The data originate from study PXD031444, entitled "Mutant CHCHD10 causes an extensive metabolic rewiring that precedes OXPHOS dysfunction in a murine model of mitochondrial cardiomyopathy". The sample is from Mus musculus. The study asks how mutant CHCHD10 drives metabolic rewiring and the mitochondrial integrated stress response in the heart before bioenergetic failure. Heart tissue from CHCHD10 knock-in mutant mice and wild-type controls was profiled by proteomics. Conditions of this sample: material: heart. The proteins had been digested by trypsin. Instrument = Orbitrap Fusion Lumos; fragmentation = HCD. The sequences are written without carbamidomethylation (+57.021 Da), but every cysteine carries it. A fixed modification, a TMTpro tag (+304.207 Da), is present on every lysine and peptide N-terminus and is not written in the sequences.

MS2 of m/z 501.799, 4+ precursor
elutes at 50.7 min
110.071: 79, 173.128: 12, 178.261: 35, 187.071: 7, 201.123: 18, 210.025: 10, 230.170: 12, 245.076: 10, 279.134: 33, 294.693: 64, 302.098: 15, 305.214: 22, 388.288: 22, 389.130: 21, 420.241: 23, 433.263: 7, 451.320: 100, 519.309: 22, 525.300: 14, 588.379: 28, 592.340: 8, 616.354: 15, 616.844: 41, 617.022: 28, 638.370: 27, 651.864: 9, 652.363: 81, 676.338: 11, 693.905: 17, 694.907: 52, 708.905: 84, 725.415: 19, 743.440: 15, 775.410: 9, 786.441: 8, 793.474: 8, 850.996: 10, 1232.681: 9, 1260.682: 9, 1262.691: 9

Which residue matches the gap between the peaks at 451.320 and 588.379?
A residue mass of 137.059, that of histidine (H), matches the observed gap of 137.059.

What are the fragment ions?
* 451.320 = y1+ +K
* 588.379 = y2+ +H
* 294.693 = y2++
* 693.905 = y9++
* 743.440 = y10++ +V
* 420.241 = b1+ +D
* 519.309 = b2+ +V
* 1232.681 = b8+
* 616.844 = b8++
* 652.363 = b9++ +A
* 708.905 = b10++ +L
* 110.071 = imm(H)
* 305.214 = whole tag

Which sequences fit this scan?
DVVSERLEALHK
How sure: almost certain

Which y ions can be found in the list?
y1, y2, y9 and y10.

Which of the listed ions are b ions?
b1, b2, b8, b9 and b10.

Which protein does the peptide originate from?
Spectrin beta chain, erythrocytic (Sptb, P15508), residues 1340 to 1351.

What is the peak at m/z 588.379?
The peak at m/z 588.379 belongs to y2+, i.e. the last 2 residues (HK), charge 1+.